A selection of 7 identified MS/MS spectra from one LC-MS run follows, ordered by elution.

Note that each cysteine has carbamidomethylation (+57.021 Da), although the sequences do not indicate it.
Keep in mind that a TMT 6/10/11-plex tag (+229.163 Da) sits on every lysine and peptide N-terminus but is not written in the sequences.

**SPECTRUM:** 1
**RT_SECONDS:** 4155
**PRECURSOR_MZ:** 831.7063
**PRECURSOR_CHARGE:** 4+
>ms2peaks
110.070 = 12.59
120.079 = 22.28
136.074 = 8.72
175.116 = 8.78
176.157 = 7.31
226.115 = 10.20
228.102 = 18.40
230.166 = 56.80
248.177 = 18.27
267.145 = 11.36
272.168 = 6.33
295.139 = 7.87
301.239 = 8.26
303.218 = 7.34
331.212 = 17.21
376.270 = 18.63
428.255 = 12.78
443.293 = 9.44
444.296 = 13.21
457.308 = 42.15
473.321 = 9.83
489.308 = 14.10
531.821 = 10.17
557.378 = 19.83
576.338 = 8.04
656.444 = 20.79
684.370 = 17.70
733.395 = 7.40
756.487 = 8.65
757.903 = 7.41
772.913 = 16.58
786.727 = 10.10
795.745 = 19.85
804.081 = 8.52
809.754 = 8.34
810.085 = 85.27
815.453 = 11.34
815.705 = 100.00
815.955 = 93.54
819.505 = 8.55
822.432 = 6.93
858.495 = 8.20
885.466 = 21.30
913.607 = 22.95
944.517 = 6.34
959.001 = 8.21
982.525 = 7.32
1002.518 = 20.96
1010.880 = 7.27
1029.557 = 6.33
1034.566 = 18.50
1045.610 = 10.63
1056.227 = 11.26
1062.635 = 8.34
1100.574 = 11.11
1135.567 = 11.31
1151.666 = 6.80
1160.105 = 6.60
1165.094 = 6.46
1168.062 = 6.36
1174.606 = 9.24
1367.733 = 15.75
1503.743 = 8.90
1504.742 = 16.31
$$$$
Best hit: TILVYSRPPCQPQFSLTEPM(+15.99)KK [0.99]
Modified residues: oxidation on M20; Residues whose order the peaks leave open: S6-R7, P8-Q11, P12-Q13, L16-E18, P19-K21
Explained peaks: {"120.08": "F immonium", "136.07": "Y immonium", "230.17": "tag ion", "303.22": "a1", "331.21": "b1", "376.27": "y1", "444.30": "b2", "457.31": "y4-64^2", "489.31": "y4^2", "531.82": "b7^2", "557.38": "b3", "656.44": "b4", "772.91": "b11^2", "815.71": "precursor-64^4", "815.96": "precursor-64^4 iso1", "819.51": "b5", "885.47": "b13^2", "913.61": "y4-64", "959.00": "b14^2", "1002.52": "b15^2", "1045.61": "b7-17", "1062.64": "b7", "1100.57": "b17-18^2", "1165.09": "b18-18^2"}

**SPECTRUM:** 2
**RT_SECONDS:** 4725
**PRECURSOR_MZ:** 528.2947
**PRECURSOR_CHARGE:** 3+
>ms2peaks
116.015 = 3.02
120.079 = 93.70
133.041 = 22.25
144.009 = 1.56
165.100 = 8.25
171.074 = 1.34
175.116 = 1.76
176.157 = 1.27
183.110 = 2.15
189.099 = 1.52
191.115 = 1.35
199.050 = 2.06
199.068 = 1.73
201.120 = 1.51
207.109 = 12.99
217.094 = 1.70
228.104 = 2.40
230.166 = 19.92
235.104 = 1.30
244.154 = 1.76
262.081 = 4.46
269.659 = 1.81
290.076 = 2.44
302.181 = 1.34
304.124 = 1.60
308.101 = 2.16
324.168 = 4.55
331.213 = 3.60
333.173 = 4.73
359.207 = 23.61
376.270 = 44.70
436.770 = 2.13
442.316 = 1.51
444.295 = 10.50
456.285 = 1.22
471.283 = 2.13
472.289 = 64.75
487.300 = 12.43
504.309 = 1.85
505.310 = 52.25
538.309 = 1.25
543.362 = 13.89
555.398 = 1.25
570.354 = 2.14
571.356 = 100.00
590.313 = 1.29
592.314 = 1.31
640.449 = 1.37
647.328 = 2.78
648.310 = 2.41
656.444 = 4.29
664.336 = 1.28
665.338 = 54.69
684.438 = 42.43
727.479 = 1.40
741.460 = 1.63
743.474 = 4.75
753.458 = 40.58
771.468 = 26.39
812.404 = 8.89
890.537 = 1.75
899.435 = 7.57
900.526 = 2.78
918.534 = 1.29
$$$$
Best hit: ELVLSFCEK [0.99]
Modified residues: only the fixed ones; Residues whose order the peaks leave open: none
Explained peaks: {"120.08": "F immonium", "133.04": "C(cam) immonium", "183.11": "int LS-18", "201.12": "int LS", "207.11": "int SF-28", "217.09": "int SF-18", "230.17": "tag ion", "235.10": "int SF", "244.15": "y2-18^2", "262.08": "int CE-28", "290.08": "int CE", "308.10": "int FC", "324.17": "y3-18^2", "331.21": "a1", "333.17": "y3^2", "359.21": "b1", "376.27": "y1", "444.30": "a2", "472.29": "b2", "487.30": "y2-18", "505.31": "y2", "543.36": "a3", "571.36": "b3", "647.33": "y3-18", "648.31": "y3-17", "656.44": "a4", "665.34": "y3", "684.44": "b4", "743.47": "a5", "753.46": "b5-18", "771.47": "b5", "812.40": "y4", "890.54": "a6", "899.44": "y5", "900.53": "b6-18", "918.53": "b6"}

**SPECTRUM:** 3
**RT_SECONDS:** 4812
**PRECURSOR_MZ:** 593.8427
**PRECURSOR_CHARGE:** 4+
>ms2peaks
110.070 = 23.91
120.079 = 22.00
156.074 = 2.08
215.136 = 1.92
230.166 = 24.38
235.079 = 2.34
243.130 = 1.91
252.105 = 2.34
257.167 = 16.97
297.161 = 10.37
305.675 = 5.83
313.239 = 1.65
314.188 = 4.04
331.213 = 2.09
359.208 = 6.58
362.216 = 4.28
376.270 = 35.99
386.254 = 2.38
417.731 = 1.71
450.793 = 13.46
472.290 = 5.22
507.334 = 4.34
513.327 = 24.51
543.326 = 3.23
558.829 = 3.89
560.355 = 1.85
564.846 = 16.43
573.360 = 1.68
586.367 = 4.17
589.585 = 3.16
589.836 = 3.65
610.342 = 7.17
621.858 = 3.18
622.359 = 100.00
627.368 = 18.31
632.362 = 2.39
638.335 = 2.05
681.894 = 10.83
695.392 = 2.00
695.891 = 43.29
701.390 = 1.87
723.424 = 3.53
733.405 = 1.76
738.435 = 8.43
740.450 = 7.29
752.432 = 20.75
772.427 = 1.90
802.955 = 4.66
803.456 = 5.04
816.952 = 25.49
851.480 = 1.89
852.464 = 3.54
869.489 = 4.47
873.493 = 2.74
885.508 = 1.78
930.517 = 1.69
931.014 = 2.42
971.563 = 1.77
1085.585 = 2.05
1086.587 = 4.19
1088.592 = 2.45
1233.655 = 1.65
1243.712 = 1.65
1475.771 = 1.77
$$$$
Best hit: EIAKLDDFLELNHK [0.99]
Modified residues: only the fixed ones; Residues whose order the peaks leave open: none
Explained peaks: {"110.07": "H immonium", "120.08": "F immonium", "215.14": "int LE-28", "230.17": "tag ion", "243.13": "int LE", "252.11": "int NH", "257.17": "y2^2", "305.68": "y3-17^2", "314.19": "y3^2", "331.21": "a1", "359.21": "b1", "362.22": "y4-17^2", "376.27": "y1", "450.79": "b4^2", "472.29": "b2", "507.33": "b5^2", "513.33": "y2", "543.33": "b3", "564.85": "b6^2", "586.37": "int KLD", "589.59": "precursor-17^4", "589.84": "precursor-17^4 iso1", "610.34": "y3-17", "622.36": "b7^2", "627.37": "y3", "695.89": "b8^2", "701.39": "int KLDD", "723.42": "y4-17", "740.45": "y4", "752.43": "b9^2", "816.95": "b10^2", "851.48": "y5-18", "852.46": "y5-17", "869.49": "y5", "873.49": "b11^2", "930.52": "b12^2", "931.01": "b12^2 iso1", "1243.71": "b7"}

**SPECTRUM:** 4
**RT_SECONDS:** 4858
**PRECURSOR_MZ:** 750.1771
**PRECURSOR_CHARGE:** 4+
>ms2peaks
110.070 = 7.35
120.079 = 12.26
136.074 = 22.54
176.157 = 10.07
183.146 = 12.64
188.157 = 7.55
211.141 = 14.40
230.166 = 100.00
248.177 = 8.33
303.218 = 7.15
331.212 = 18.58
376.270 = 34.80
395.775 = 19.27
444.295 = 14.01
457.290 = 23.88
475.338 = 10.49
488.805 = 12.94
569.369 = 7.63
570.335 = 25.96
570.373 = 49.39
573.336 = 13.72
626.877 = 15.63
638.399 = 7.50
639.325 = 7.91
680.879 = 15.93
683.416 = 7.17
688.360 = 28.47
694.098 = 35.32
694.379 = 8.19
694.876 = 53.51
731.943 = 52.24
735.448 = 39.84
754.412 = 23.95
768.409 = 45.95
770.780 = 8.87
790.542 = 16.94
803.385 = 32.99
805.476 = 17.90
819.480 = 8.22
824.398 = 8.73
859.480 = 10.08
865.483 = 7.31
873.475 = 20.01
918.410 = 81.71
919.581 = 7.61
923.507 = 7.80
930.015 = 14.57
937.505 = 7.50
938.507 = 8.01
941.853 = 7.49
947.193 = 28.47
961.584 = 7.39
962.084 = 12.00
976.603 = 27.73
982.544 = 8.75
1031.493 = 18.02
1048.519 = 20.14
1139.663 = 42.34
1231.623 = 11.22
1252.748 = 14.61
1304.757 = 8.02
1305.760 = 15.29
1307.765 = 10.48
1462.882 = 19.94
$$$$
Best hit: TIEDDDLKFPLIYGEGKK [0.99]
Modified residues: only the fixed ones; Residues whose order the peaks leave open: G16-K17
Explained peaks: {"120.08": "F immonium", "136.07": "Y immonium", "183.15": "int PL-28", "211.14": "int PL", "230.17": "tag ion", "303.22": "a1", "331.21": "b1", "376.27": "y1", "395.78": "y3^2", "444.30": "b2", "488.81": "y5^2", "570.34": "y6^2", "573.34": "b3", "626.88": "y7^2", "683.42": "y8^2", "688.36": "b4", "694.10": "y12^3", "694.88": "b8^2", "731.94": "y9^2", "768.41": "b9^2", "770.78": "y14^3", "790.54": "y3", "803.39": "b5", "805.48": "y10^2", "873.48": "b11^2", "918.41": "b6", "919.58": "y4", "930.02": "b12^2", "976.60": "y5", "1031.49": "b7", "1139.66": "y6", "1252.75": "y7", "1462.88": "y9"}
Another precursor seems to contribute: NLIPM(+15.99)DPNGLSDPYVK (3+, m/z 749.73): b2 457.29, y2 475.34, b3 570.37, y3 638.40, y4 735.45, y6 937.51

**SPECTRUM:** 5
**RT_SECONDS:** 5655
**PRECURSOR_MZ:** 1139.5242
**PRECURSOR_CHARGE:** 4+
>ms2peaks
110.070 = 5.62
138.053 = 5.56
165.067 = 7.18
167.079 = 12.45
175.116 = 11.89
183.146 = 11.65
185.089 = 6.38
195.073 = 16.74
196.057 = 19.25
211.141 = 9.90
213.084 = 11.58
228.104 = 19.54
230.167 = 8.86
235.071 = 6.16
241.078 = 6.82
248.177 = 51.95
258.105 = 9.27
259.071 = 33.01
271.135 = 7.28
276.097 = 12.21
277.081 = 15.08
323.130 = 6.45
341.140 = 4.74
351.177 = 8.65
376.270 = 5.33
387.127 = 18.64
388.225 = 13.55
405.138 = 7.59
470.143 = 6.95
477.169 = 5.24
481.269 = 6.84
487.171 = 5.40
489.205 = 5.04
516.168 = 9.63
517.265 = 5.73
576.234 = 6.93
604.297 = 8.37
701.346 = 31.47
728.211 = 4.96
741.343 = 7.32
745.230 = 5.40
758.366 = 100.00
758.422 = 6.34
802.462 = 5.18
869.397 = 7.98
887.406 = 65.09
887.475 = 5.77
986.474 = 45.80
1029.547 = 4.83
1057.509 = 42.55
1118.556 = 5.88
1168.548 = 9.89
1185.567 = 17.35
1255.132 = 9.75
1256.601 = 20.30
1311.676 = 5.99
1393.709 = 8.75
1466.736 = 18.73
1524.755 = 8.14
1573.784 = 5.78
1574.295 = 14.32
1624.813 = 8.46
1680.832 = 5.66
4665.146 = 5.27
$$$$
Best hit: EM(+15.99)QENDASM(+15.99)QNVVFDYLHATAFQGTPLAQAVEGPSENVR [0.90]
Modified residues: oxidation on M2 and oxidation on M9; Residues whose order the peaks leave open: E1-Q23, G24-T25, P26-L27, N37-V38
Explained peaks: {"110.07": "H immonium", "167.08": "int PS-18", "175.12": "y1", "183.15": "int PL-28", "185.09": "int PS", "211.14": "int PL", "230.17": "tag ion", "235.07": "int SM(+15.99)", "258.11": "int QE", "271.14": "int AQA", "276.10": "int M(+15.99)Q", "351.18": "y6^2", "387.13": "int M(+15.99)QE-18", "388.23": "y3", "405.14": "int M(+15.99)QE", "477.17": "int SM(+15.99)QN", "481.27": "int PLAQA", "487.17": "int QEND", "489.21": "int M(+15.99)QNV", "517.27": "y4", "604.30": "y5", "701.35": "y6", "741.34": "y7-17", "758.37": "y7", "869.40": "y8-18", "887.41": "y8", "986.47": "y9", "1057.51": "y10", "1168.55": "y11-17", "1185.57": "y11", "1256.60": "y12", "1466.74": "y14", "1624.81": "y16"}

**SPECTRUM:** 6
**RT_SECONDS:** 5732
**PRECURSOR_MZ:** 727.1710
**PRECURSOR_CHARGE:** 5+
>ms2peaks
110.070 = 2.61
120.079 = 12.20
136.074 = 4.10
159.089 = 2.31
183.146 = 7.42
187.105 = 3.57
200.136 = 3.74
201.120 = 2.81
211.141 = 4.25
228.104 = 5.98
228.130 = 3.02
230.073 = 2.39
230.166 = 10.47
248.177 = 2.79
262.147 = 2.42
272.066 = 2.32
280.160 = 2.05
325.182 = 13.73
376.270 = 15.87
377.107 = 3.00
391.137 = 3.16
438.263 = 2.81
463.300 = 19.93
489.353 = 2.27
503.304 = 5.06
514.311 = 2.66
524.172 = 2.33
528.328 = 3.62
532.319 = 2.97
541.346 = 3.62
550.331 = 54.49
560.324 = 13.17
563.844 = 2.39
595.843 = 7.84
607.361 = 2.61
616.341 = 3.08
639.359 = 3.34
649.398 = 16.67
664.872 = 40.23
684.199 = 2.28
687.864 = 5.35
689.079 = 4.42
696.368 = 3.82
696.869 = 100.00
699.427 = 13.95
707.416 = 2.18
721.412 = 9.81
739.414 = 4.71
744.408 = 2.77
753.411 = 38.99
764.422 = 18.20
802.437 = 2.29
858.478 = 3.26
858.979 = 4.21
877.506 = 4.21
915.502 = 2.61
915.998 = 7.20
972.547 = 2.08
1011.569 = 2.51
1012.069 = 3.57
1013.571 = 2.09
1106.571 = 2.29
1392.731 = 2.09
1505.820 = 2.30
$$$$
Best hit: KLM(+15.99)SANASDLPLNIECFM(+15.99)NDLDVSSK [0.99]
Modified residues: oxidation on M3 and oxidation on M18; Residues whose order the peaks leave open: K1-A5, P11-L12, I14-M18, N19-D20
Explained peaks: {"120.08": "F immonium", "183.15": "int LP-28", "187.11": "int VS", "200.14": "int LN-28", "211.14": "int LP", "228.13": "int LN", "230.07": "int ND", "230.17": "tag ion", "325.18": "int PLN", "376.27": "y1", "377.11": "int M(+15.99)ND", "438.26": "int LPLN", "463.30": "y2", "503.30": "b5^2", "524.17": "int FM(+15.99)ND", "532.32": "y3-18", "550.33": "y3", "560.32": "b6^2", "595.84": "b7^2", "639.36": "b8^2", "649.40": "y4", "687.86": "b9-18^2", "696.87": "b9^2", "744.41": "b10-18^2", "753.41": "b10^2", "764.42": "y5", "858.48": "b12^2", "858.98": "b12^2 iso1", "877.51": "y6", "915.50": "b13^2", "1106.57": "y8", "1392.73": "b9", "1505.82": "b10"}

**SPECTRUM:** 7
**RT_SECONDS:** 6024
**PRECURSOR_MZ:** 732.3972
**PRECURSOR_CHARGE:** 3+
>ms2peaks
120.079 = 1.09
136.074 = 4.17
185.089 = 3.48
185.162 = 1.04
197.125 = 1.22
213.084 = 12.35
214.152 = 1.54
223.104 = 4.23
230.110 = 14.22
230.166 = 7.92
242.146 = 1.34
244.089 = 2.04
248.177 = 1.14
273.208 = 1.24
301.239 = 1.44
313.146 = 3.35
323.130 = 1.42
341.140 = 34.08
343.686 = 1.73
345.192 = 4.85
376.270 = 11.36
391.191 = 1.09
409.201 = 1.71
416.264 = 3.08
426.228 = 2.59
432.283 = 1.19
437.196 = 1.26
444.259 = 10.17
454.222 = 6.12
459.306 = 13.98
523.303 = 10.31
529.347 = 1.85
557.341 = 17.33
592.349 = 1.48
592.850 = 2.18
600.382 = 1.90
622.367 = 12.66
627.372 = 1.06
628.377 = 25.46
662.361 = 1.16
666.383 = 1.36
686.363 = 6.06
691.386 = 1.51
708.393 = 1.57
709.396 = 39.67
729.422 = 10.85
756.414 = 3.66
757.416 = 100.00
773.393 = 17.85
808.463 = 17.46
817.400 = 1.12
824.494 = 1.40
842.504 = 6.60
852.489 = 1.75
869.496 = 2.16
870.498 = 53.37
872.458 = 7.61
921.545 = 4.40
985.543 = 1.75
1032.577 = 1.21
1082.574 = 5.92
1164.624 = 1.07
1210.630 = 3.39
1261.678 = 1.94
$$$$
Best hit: DVLAEIPDQLVSYM(+15.99)K [0.99]
Modified residues: oxidation on M14; Residues whose order the peaks leave open: P7-D8
Explained peaks: {"136.07": "Y immonium", "185.09": "int PD-28", "213.08": "int PD", "214.15": "int QL-28", "230.17": "tag ion", "242.15": "int QL", "244.09": "int DQ", "341.14": "int PDQ", "343.69": "y3^2", "345.19": "b1", "376.27": "y1", "416.26": "a2", "444.26": "b2", "454.22": "int IPDQ", "459.31": "y2-64", "523.30": "y2", "529.35": "a3", "557.34": "b3", "600.38": "a4", "622.37": "y3-64", "628.38": "b4", "686.36": "y3", "709.40": "y4-64", "729.42": "a5", "757.42": "b5", "773.39": "y4", "808.46": "y5-64", "842.50": "a6", "852.49": "b6-18", "870.50": "b6", "872.46": "y5", "921.55": "y6-64", "985.54": "y6", "1082.57": "b8", "1164.62": "y8-64", "1210.63": "b9", "1261.68": "y9-64"}

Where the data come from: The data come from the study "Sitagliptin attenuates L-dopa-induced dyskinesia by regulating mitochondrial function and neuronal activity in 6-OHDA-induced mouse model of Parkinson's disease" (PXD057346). The sample was taken from Mus musculus. Sample conditions: run type: fraction series; material: striatum; mixed conditions: vehicle + L-dopa and sitagliptin + L-dopa; fraction: fraction 07. Digestion protease: trypsin. How were the spectra acquired? On Orbitrap Exploris 240, using HCD.